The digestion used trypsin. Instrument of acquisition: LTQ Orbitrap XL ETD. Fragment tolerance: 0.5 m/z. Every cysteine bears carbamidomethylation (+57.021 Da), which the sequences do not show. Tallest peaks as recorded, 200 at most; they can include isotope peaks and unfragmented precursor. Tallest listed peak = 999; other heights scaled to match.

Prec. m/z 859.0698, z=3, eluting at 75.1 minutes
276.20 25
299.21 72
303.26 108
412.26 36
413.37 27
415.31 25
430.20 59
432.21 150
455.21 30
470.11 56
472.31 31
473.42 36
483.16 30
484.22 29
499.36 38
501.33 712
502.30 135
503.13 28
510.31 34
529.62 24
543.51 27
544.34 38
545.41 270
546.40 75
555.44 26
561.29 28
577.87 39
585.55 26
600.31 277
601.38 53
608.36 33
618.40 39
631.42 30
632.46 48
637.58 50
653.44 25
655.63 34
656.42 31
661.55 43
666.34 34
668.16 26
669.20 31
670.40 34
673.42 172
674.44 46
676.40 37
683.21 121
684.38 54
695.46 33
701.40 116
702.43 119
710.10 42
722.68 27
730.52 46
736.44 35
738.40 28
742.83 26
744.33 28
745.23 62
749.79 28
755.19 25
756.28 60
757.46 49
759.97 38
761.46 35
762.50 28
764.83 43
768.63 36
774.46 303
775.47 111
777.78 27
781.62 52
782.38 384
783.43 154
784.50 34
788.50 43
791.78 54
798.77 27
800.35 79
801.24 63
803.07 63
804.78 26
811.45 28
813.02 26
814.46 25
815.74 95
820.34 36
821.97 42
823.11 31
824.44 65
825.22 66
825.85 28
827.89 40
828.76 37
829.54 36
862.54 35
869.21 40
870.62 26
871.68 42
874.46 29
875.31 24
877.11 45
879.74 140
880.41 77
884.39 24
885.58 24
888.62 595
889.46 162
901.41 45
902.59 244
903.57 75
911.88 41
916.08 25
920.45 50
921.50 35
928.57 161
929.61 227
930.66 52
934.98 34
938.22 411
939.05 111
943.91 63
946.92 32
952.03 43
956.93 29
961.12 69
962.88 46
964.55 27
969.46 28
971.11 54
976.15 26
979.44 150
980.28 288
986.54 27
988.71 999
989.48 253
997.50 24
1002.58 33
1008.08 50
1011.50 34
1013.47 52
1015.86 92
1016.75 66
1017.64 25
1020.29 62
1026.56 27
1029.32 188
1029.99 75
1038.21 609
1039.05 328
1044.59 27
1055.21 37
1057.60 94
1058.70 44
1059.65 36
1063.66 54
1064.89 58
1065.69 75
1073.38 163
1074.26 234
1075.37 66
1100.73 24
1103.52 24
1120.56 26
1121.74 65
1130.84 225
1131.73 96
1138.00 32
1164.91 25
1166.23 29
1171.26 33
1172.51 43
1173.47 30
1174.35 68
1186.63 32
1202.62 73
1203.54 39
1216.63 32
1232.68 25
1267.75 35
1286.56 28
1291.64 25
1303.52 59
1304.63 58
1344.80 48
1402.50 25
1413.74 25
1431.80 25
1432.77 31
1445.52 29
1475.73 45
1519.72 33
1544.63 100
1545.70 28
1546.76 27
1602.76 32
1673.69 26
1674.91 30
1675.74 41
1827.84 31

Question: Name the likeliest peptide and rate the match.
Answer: [+42.0106]-ADSNAVTVQEDLCDLQTQLEQR
Est. probability: 0.99
Runners-up: none

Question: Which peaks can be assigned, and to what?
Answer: 303.26 -> y2, 432.21 -> y3, 545.41 -> y4, 673.42 -> y5, 774.46 -> y6, 902.59 -> y7, 702.43 -> y11++, 888.62 -> y14++, 938.22 -> y15++, 988.71 -> y16++, 1038.21 -> y17++, 1130.84 -> y19++, 430.20 -> b4, 501.33 -> b5, 600.31 -> b6, 701.40 -> b7, 928.57 -> b9, 1057.60 -> b10, 1172.51 -> b11, 879.74 -> y14-H2O++, 1029.32 -> y17-H2O++, 412.26 -> b4-H2O, 782.38 -> b8-H2O, 502.30 -> b5 13C, 546.40 -> y4 13C, 601.38 -> b6 13C, 674.44 -> y5 13C, 775.47 -> y6 13C, 903.57 -> y7 13C, 1058.70 -> b10 13C, 1173.47 -> b11 13C

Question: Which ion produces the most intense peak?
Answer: m/z 988.71 represents y16++, namely the last 16 residues (TVQEDLCDLQTQLEQR), charge 2+.